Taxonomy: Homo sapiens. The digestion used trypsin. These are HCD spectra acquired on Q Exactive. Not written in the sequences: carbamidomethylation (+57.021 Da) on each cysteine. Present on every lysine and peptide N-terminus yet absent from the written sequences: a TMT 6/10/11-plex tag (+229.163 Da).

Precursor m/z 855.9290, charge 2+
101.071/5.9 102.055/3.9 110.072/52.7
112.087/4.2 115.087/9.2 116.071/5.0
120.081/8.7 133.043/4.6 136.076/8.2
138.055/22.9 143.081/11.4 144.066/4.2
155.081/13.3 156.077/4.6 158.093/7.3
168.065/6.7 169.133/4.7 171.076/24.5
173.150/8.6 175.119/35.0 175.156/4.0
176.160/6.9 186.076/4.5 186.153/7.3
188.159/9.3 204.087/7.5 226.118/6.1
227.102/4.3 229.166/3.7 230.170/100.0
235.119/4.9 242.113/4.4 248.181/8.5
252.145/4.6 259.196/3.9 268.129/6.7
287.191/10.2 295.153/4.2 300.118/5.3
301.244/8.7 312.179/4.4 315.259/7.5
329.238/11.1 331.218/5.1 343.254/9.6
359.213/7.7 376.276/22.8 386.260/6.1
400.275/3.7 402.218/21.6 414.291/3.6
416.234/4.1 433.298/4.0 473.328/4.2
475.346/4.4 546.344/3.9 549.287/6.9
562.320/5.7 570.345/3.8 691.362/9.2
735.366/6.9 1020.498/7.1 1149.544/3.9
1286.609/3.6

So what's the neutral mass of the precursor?
That works out to 1709.843 Da: (m/z − 1.00728) × 2.

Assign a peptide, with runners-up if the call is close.
GDFWLGN[Deamidated]EHIHR
Confidence in the match: firm

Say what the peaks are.
mz,ion
230.170,cleaved tag
110.072,Imm-H
175.119,y1
402.218,b2
287.191,b1
691.362,y5
120.081,Imm-F
158.093,y1-17
1020.498,b7
549.287,b3
735.366,b4
562.320,y4
312.179,y2
295.153,y2-17
112.087,Imm-R-17
259.196,a1
1149.544,b8
102.055,Imm-E
1286.609,b9